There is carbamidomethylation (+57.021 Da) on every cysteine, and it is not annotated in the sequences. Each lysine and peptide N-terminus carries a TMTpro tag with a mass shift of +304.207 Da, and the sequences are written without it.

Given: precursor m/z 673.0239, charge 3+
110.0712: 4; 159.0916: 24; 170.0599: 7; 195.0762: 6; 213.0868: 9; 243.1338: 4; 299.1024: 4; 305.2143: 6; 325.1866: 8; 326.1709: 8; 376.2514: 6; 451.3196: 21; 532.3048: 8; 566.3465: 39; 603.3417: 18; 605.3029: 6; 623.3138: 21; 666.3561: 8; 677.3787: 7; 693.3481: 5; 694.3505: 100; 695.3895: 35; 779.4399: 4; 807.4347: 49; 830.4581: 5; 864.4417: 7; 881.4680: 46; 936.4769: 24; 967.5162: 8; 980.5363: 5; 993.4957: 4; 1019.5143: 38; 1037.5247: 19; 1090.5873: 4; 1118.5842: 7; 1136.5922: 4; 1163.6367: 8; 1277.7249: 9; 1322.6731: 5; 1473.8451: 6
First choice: ASCALETVWEDK [confident, 99%]
Mods: only the fixed ones
Theoretical neutral mass: 2016.0483 Da
Share of listed intensity explained: 80%
Cleavages seen: 10 of 11
Observed mass: 2016.050 Da
Matched peaks:
  159.0916 Imm-W
  243.1338 int LE
  305.2143 tag ion
  376.2514 b1
  451.3196 y1
  566.3465 y2
  605.3029 b3-18
  623.3138 b3
  666.3561 a4
  677.3787 y3-18
  694.3505 b4
  695.3895 y3
  779.4399 a5
  807.4347 b5
  864.4417 y4-17
  881.4680 y4
  936.4769 b6
  980.5363 y5
  1019.5143 b7-18
  1037.5247 b7
  1118.5842 b8-18
  1136.5922 b8
  1322.6731 b9

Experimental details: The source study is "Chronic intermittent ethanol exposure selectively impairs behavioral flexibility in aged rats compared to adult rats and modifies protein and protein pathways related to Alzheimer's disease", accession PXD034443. The origin of the sample is Rattus norvegicus. Experimental condition: material: hippocampus; time: aged (70 weeks old at start); tmt mix: ethanol gavage and water gavage rats; fraction: 22. Peptides were generated by digestion with trypsin. Instrument for these spectra: Q Exactive HF.